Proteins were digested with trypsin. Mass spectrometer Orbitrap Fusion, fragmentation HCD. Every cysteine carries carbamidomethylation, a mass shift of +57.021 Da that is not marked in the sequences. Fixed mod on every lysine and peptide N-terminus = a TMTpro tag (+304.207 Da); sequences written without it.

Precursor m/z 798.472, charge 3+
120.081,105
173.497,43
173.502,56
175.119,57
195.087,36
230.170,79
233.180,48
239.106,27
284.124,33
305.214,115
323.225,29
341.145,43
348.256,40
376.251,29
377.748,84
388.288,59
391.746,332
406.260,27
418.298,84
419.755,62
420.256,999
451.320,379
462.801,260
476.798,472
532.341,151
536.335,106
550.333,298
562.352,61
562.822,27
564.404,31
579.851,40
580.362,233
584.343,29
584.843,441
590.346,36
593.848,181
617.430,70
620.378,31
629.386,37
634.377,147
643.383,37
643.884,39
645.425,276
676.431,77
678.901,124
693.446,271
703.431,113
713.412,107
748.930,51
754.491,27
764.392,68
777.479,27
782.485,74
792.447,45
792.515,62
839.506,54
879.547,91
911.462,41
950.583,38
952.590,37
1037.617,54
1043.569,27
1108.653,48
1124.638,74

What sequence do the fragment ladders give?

Precursor at m/z 798.472 and 3+, hence neutral mass 2392.394 Da.

With water plus a proton (19.018) as the starting point, the y ladder from the C-terminus reads:
y1 451.320: +432.302 = K(+304.21)
y2 580.362: +129.042 = E
y3 693.446: +113.084 = L/I
y4 792.515: +99.069 = V
y5 879.547: +87.032 = S
y6 950.583: +71.036 = A
y7 1037.617: +87.034 = S
y8 1108.653: +71.036 = A
Delta (MH+ - last y): 1284.75 = a stretch that the mass alone does not identify

b series, read from the N-terminus, beginning at a proton (1.007):
b1 418.298: +417.291 = L/I with the terminal +304.21
b2 532.341: +114.043 = N
b3 645.425: +113.084 = L/I
b4 782.485: +137.060 = H
b5 839.506: +57.021 = G
b6 952.590: +113.084 = L/I

b 952.590 plus y 1108.653 differs from the neutral mass plus two protons by 333.17 = possibly F + W

Result: LNLHGL[gap 333.17]ASASVLEK, incomplete where a mass is shown. L is written for L/I.

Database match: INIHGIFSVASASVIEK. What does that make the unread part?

333.17 Da is FSV, whose residues add up to 333.169.
Calculated mass 2392.398 Da; observed 2392.394 Da.

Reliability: firm, 99%
Assignments: 120.081 is immonium F, 195.087 is internal-HG, 305.214 is cleaved tag, 391.746 is b4++, 418.298 is b1+, 420.256 is b5++, 451.320 is y1+, 476.798 is b6++, 532.341 is b2+, 550.333 is b7++, 562.352 is y2-H2O+, 580.362 is y2+, 584.843 is b8-H2O++, 593.848 is b8++, 617.430 is a3+, 634.377 is b9-H2O++, 643.383 is b9++, 643.884 is b9++ 13C, 645.425 is b3+, 678.901 is b10++, 693.446 is y3+, 713.412 is b11-H2O++, 748.930 is b12-H2O++, 754.491 is a4+, 782.485 is b4+, 792.447 is b13-H2O++, 792.515 is y4+, 839.506 is b5+, 879.547 is y5+, 950.583 is y6+, 952.590 is b6+, 1037.617 is y7+, 1108.653 is y8+